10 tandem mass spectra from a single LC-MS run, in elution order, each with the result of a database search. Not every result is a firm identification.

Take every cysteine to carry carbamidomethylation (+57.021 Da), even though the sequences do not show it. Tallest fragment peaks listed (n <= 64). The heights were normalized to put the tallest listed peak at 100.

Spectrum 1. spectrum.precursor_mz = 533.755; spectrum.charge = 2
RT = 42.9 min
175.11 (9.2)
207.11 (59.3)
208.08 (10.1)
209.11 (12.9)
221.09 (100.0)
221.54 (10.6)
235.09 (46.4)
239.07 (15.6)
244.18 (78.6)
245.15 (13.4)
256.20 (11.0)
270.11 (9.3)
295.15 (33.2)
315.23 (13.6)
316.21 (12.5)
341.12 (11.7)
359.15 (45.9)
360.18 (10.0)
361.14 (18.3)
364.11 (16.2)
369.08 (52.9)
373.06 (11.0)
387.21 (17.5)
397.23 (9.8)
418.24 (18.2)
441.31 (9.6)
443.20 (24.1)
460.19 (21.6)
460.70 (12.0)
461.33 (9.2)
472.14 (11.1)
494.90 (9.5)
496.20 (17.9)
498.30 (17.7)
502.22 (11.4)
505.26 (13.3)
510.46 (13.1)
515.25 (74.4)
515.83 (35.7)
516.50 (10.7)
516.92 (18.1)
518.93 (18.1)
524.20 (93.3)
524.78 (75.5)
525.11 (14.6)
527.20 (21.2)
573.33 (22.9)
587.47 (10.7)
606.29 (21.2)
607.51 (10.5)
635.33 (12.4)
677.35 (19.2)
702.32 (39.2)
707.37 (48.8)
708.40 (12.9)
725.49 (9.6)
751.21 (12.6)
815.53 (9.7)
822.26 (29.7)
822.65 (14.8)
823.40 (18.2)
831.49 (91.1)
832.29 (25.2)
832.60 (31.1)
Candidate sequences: {"AYEELTDPK via the M+1 peak": "firm, 99%"}
Formula: C47H72N10O18 | Intensity explained: 42% | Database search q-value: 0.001
Interpreted peaks:
524.20	p-H2O++
831.49	y7
244.18	y2
207.11	a2
707.37	b6
235.09	b2
359.15	y3
702.32	y6
822.26	b7
832.29	y7 M+1
443.20	y4-NH3
573.33	y5
460.19	y4
606.29	b5
364.11	b3
708.40	b6 M+1
360.18	y3 M+1

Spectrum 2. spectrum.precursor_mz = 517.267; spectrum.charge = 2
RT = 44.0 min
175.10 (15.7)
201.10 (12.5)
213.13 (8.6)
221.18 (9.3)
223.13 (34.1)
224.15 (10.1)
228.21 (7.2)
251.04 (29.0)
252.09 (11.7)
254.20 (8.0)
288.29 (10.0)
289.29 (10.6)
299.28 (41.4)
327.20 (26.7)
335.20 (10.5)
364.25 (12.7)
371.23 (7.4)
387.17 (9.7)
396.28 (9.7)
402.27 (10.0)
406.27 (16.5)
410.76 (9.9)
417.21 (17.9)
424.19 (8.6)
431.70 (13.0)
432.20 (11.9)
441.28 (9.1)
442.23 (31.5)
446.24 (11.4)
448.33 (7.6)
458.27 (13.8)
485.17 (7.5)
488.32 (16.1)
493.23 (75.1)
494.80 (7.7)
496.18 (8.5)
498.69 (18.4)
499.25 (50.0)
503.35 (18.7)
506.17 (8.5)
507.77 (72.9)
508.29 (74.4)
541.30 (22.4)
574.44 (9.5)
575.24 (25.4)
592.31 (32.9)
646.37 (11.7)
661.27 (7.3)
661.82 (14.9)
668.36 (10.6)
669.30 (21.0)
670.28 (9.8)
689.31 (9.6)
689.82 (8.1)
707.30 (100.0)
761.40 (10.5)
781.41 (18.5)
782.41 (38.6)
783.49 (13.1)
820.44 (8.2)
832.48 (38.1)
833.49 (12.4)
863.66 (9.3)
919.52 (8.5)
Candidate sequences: {"LSADASAELR via the M+1 peak": "firm, 99%"}
Formula: C42H73N13O17 | Intensity explained: 23% | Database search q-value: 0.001
Interpreted peaks:
507.77	p-H2O++
832.48	y8
575.24	y5
417.21	y3
488.32	y4
175.10	y1
458.27	b5
201.10	b2
833.49	y8 M+1
646.37	y6
761.40	y7
288.29	y2 or y5++
387.17	b4
919.52	y9
254.20	b3-H2O

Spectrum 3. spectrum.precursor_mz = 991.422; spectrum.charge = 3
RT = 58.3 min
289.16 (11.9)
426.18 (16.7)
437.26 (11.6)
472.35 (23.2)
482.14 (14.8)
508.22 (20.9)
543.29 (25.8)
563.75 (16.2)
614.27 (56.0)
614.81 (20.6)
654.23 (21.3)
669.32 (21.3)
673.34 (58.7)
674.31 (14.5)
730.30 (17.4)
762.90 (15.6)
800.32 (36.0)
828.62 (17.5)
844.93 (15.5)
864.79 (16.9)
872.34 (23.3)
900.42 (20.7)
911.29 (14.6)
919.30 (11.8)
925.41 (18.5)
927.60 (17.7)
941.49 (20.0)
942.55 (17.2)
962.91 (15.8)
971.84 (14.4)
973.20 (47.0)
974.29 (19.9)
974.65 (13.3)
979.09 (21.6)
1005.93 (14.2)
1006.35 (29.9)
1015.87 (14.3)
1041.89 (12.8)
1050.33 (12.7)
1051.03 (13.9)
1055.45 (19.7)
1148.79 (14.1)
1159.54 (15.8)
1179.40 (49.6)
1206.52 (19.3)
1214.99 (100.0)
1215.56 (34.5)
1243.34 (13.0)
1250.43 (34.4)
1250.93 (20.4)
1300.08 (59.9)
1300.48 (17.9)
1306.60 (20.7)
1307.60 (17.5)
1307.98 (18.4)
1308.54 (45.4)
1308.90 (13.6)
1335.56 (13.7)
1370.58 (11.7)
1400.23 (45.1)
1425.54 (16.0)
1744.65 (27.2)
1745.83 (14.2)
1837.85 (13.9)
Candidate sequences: {"ATEAVAAEEAQTAEDEQPDSSAEEHAER via the M+1 peak": "good, 90%"}
Formula: C118H183N35O55 | Intensity explained: 44% | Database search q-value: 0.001
Interpreted peaks:
1214.99	y22++
1300.08	y24++
614.27	b7
1179.40	y21++
1400.23	y26++
800.32	y14++
1250.43	y23++
1744.65	b17
543.29	b6
872.34	b9
472.35	b5 or b10++
979.09	b19++
508.22	y9++
900.42	y16++
925.41	b10-H2O
864.79	y15++
911.29	y8-NH3
1005.93	y18-H2O++
1745.83	b17 M+1
1335.56	y25++
1050.33	y19++

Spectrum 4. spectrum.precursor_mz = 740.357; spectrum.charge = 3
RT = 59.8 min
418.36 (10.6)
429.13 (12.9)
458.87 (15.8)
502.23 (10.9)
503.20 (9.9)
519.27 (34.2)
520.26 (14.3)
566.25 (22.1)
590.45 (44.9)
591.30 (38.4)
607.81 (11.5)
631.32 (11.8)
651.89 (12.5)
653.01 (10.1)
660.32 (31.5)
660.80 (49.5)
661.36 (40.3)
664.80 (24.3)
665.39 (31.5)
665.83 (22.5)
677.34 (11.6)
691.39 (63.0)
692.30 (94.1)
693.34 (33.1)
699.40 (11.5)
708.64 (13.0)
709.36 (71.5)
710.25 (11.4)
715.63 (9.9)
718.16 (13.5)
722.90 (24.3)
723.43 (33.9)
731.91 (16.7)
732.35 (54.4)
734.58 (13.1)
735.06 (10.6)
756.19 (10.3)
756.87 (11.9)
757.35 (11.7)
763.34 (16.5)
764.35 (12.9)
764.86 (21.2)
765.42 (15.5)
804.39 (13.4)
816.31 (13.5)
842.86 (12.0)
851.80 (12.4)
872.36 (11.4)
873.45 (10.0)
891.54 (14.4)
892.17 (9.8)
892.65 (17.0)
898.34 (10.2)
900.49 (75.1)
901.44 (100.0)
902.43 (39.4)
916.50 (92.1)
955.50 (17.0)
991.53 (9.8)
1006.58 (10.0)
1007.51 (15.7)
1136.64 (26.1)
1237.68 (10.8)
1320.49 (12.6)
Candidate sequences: {"[+27.9949]-VIANHEAHPSEDSLTATTAAR": "fair, 80%", "something else": "speculative, 20%"}
Interpreted peaks:
901.44	b17++
692.30	b6
900.49	b8
691.39	y7
660.80	y13++
590.45	y6
519.27	y5
693.34	b6 M+1
664.80	b12++
764.86	b14++ or y15++
892.65	b17-H2O++
763.34	b7
891.54	y9
520.26	y5 M+1
804.39	y8
734.58	p-H2O+++
708.64	b13++
699.40	b13-H2O++
418.36	y4
1006.58	y10

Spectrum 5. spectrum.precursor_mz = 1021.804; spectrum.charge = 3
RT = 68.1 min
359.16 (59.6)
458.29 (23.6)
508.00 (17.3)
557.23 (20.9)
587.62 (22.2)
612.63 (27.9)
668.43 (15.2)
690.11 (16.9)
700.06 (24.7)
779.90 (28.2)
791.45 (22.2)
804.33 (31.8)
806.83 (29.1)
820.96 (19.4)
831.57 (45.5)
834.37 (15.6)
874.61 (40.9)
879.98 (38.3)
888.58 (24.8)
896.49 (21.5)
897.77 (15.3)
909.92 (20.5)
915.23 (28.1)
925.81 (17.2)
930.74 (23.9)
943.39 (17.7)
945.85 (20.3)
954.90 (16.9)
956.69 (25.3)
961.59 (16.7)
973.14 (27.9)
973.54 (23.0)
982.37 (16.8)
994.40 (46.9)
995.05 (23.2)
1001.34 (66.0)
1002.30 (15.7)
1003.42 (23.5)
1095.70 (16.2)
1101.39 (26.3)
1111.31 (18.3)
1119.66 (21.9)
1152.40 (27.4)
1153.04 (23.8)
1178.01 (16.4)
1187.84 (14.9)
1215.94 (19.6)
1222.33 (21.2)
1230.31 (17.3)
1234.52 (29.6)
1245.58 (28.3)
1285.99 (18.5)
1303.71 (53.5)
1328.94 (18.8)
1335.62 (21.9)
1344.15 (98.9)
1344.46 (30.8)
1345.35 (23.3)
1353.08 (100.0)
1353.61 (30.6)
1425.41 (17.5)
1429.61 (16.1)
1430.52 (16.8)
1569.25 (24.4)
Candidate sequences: {"GYLTNVRPEGSAP[+15.9949]AEEAADGTSDTAEVPSR": "fair, 70%", "something else": "speculative, 30%"}
Interpreted peaks:
1353.08	b27++
1344.15	b27-H2O++
1001.34	b20++
359.16	y3
1303.71	b26++
879.98	b17++
804.33	b7
1234.52	y12
1245.58	b12
779.90	b15++
973.14	b19++
1153.04	b23++
458.29	y4
909.92	y18++
945.85	y19++
943.39	y9-H2O
1430.52	b14 M+1
1095.70	b22++
1429.61	b14

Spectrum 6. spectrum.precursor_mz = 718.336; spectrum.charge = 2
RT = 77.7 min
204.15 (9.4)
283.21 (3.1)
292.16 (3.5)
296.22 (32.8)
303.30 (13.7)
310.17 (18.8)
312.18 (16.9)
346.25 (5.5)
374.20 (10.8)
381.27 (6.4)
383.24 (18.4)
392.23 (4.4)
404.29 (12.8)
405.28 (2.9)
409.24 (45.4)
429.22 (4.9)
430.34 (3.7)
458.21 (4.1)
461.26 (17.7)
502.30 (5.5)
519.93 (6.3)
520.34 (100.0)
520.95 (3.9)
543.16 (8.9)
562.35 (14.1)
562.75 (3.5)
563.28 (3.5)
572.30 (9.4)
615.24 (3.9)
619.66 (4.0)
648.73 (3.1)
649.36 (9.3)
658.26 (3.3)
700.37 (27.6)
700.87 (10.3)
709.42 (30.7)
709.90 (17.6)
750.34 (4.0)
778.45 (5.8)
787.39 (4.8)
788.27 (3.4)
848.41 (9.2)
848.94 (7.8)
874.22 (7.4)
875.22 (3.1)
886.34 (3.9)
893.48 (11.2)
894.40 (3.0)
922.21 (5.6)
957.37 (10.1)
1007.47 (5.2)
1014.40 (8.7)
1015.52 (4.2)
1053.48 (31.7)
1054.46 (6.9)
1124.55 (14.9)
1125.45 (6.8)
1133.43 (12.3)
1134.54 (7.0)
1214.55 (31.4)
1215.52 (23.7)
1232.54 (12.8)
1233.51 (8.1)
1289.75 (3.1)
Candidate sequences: {"[+27.9949]-GLLACDESTGTVGK": "good, 90%"}
Formula: C58H98N16O24S | Intensity explained: 48% | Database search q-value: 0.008
Interpreted peaks:
1053.48	y10
1214.55	b12-H2O
709.42	p-H2O++
1215.52	b12-H2O M+1
383.24	b4
461.26	y5
312.18	b3
1124.55	y11
562.35	y6
303.30	y3
1232.54	b12
404.29	y4
1133.43	b11
893.48	y9
957.37	b9-H2O
204.15	y2
649.36	y7
543.16	b5
1014.40	b10-H2O
1233.51	b12 M+1
1134.54	b11 M+1
1054.46	y10 M+1
1125.45	y11 M+1
778.45	y8
787.39	b7
1015.52	b10-H2O M+1
562.75	y11++
658.26	b6
894.40	y9 M+1
405.28	y4 M+1

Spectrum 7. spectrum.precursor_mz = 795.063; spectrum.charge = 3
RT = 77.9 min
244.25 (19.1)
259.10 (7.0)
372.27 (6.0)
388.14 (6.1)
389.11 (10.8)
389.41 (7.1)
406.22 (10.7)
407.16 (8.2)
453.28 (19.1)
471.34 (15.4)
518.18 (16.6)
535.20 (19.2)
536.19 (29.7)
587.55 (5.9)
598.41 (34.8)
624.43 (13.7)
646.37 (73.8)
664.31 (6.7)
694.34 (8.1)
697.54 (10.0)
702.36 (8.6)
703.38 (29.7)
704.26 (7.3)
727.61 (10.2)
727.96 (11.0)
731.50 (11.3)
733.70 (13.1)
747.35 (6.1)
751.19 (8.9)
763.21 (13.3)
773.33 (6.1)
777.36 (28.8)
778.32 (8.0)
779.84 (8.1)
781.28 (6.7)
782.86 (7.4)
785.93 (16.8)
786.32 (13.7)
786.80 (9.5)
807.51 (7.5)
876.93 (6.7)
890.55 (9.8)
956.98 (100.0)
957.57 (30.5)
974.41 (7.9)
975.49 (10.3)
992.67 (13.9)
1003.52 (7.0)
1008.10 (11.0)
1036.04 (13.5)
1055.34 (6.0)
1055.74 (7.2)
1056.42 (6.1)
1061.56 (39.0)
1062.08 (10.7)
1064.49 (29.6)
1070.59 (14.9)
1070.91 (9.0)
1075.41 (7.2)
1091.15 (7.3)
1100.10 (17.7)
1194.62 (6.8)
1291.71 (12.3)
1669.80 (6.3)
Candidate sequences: {"AAGVVGVASVYDPCLGEALFVMR via the M+2 peak": "fair, 65%", "something else": "speculative, 35%"}
Interpreted peaks:
646.37	y11++
598.41	y10++
536.19	b7-H2O or b12-H2O++
777.36	y13-NH3++ or y13-H2O++
535.20	y4-NH3
785.93	y13++
992.67	y18++
406.22	b10++
694.34	b9-H2O
974.41	b11
1669.80	y14
388.14	y3-NH3

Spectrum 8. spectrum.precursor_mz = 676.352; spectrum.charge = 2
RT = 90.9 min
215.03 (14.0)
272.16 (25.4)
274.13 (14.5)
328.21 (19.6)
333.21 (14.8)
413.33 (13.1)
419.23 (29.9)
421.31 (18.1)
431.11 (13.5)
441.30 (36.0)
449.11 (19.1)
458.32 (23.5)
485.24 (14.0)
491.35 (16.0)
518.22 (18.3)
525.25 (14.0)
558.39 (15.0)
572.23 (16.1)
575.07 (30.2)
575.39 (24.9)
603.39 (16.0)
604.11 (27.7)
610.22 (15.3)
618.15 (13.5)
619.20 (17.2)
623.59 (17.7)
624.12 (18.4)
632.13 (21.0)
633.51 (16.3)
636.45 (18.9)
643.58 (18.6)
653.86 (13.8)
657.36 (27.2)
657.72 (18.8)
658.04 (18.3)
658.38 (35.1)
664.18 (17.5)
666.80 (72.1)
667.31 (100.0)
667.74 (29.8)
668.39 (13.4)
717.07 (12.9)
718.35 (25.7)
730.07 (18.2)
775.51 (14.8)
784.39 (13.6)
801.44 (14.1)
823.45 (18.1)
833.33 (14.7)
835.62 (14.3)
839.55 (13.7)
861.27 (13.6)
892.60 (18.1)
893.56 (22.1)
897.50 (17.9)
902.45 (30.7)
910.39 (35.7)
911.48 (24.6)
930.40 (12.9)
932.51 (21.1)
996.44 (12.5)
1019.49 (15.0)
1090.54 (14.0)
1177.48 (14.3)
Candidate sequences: {"VDLLSFTGSGAAGR via the M+1 peak": "firm, 99%"}
Formula: C58H95N17O20 | Intensity explained: 29% | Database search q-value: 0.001
Interpreted peaks:
667.31	p-H2O++
441.30	b4
910.39	y10
902.45	b9-H2O
575.07	y7
657.36	b6-H2O
911.48	y10 M+1
328.21	b3
518.22	y6
823.45	y9
833.33	b8
215.03	b2
431.11	y5
413.33	a4 or y5-H2O

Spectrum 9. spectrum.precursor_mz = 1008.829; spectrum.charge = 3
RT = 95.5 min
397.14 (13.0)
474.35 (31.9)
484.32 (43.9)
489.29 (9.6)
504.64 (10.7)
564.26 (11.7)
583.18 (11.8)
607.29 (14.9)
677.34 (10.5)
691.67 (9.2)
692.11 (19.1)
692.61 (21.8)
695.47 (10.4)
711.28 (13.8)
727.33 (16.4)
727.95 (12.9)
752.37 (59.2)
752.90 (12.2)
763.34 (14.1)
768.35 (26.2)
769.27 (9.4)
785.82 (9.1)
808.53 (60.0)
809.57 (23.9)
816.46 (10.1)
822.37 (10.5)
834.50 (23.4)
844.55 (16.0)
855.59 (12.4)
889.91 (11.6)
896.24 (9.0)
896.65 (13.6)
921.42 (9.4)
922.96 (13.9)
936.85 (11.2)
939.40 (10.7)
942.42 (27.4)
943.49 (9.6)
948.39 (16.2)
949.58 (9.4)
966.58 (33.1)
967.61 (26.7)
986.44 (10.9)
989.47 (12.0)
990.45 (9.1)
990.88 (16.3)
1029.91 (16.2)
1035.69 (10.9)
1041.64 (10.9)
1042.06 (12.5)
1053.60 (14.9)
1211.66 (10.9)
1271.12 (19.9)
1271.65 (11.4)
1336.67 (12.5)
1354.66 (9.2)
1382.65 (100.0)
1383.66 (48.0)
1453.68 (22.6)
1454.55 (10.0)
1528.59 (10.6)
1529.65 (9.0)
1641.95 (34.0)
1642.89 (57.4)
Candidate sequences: {"IPQALTAISASPGEYAAPEDVSSGGAVSYSK via the M+1 peak": "firm, 99%"}
Formula: C132H207N33O48 | Intensity explained: 53% | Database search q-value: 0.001
Interpreted peaks:
1382.65	y14
808.53	b8
1383.66	y14 M+1
484.32	y4
1641.95	b17
966.58	b10
942.42	y10
768.35	y8
809.57	b8 M+1
1453.68	y15
1271.12	b27++
727.33	y15++
844.55	y17++
1053.60	b11
763.34	y16++
711.28	y7
397.14	y3
1336.67	b14
583.18	y5
986.44	y20++
1035.69	b11-H2O
1041.64	b21++ or y11
677.34	b7-H2O
695.47	b7
1454.55	y15 M+1
943.49	y10 M+1
769.27	y8 M+1
785.82	b16++

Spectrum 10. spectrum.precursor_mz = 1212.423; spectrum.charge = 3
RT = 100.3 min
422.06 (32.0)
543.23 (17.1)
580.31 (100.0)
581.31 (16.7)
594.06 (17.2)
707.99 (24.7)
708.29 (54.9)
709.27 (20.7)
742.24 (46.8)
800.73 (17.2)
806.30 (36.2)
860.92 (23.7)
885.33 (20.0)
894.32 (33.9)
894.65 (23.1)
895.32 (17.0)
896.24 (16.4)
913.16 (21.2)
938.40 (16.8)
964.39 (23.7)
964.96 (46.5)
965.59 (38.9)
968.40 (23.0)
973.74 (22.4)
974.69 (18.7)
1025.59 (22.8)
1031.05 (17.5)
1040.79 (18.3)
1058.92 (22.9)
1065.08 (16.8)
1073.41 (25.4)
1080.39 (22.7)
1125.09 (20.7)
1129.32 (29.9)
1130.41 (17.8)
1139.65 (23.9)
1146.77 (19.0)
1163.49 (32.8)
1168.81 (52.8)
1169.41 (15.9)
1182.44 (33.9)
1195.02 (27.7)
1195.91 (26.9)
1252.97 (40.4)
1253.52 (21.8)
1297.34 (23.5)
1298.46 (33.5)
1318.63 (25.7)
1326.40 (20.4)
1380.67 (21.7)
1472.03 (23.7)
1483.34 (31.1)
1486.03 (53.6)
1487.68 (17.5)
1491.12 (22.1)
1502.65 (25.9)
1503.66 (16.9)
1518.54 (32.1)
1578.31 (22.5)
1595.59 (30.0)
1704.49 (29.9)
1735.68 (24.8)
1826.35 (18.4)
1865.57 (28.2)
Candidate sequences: {"SCDDWCGTFDNCGECSAQWDCQWQGTSCR via the M+2 peak": "firm, 99%"}
Formula: C144H201N45O55S6 | Intensity explained: 42%
Interpreted peaks:
580.31	y5
708.29	y6
1486.03	y24++
1168.81	b19++
742.24	y11++
1252.97	y20++
965.59	y15++
806.30	y12++
894.32	y7
1182.44	y9
1518.54	b12 or b24-H2O++
422.06	y3
1704.49	b14
1129.32	b9
1297.34	y10 or b21-H2O++
709.27	y6 M+1
1326.40	y21++
885.33	y14++
1130.41	b9 M+1
581.31	y5 M+1

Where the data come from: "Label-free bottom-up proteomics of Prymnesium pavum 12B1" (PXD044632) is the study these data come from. organism=Prymnesium parvum. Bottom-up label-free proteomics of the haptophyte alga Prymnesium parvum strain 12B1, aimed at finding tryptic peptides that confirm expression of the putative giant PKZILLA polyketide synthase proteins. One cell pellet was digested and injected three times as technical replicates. Recorded for this sample: strain: 12B1; material: lyophilized cell pellet; extract: tryptic peptides (urea/SDS lysate). Protease: trypsin. Instrument used: Orbitrap Fusion. Fragmentation used: CID. Low-resolution MS/MS; allow 0.5 m/z on fragment masses.